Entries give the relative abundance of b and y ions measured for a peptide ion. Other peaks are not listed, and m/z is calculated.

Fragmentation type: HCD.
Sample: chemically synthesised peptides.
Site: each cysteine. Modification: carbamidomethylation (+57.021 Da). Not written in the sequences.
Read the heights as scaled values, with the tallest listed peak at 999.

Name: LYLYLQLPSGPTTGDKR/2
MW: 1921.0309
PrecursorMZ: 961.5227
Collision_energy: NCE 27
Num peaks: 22
175.119 30 y1
277.155 120 b2
303.214 160 y2
390.239 150 b3
475.262 20 y4
553.302 110 b4
666.386 90 b5
685.375 50 y13++
766.907 80 y14++
774.410 30 y7
794.445 180 b6
823.449 90 y15++
831.432 40 y8
904.981 20 y16++
907.529 190 b7
918.464 30 y9
1015.517 999 y10
1128.601 200 y11
1256.659 140 y12
1369.743 70 y13
1532.807 30 y14
1619.832 10 b15

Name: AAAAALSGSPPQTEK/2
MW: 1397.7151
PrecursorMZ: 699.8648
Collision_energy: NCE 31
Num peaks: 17
143.081 40 b2
147.113 40 y1
214.119 120 b3
276.155 10 y2
285.156 120 b4
356.193 80 b5
377.203 20 y3
469.277 20 b6
602.314 20 y5
699.367 190 y6
700.362 999 b9
786.399 40 y7
843.421 100 y8
930.453 170 y9
1043.537 90 y10
1114.574 40 y11
1185.611 10 y12

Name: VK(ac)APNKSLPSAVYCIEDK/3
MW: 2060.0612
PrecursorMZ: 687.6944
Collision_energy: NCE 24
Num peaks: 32
147.113 50 y1
262.140 60 y2
270.181 440 b2
340.708 20 b6++
341.218 300 b3
384.224 100 b7++
391.182 20 y3
414.184 50 y6++
440.766 160 b8++
463.718 50 y7++
489.293 30 b9++
504.266 20 y4
532.809 30 b10++
552.314 20 b5
568.327 130 b11++
591.279 999 y10++
617.861 70 b12++
647.821 20 y11++
664.297 130 y5
767.441 110 b7
827.360 380 y6
860.932 390 y15++
880.525 460 b8
896.451 909 y16++
926.429 220 y7
981.504 60 y17++
997.466 140 y8
1084.498 170 y9
1135.647 50 b11
1181.551 569 y10
1294.635 20 y11
1381.667 30 y12

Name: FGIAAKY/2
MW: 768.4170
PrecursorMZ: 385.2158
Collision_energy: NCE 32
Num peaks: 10
182.081 150 y1
205.097 390 b2
283.171 10 y5++
310.176 999 y2
318.181 90 b3
381.213 330 y3
389.218 30 b4
452.250 490 y4
565.334 90 y5
622.356 340 y6

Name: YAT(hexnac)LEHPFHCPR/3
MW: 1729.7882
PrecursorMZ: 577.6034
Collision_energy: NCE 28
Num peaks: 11
175.119 60 y1
235.108 50 b2
272.172 100 y2
432.202 110 y3
475.724 100 y7++
540.246 70 y8++
596.788 90 y9++
716.330 210 y5
781.361 180 b5
813.382 999 y6
950.441 420 y7

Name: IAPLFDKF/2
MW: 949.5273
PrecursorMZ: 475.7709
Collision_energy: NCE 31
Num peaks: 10
166.086 330 y1
185.128 290 b2
294.181 300 y2
383.710 999 y6++
409.208 210 y3
556.277 659 y4
669.361 400 y5
766.413 480 y6
785.456 30 b7
837.451 110 y7

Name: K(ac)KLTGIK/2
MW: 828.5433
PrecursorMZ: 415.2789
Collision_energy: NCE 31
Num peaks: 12
147.113 999 y1
260.197 80 y2
299.208 230 b2
317.218 340 y3
342.226 50 b6++
412.292 130 b3
418.266 240 y4
513.340 150 b4
531.350 270 y5
570.361 250 b5
659.445 180 y6
683.445 80 b6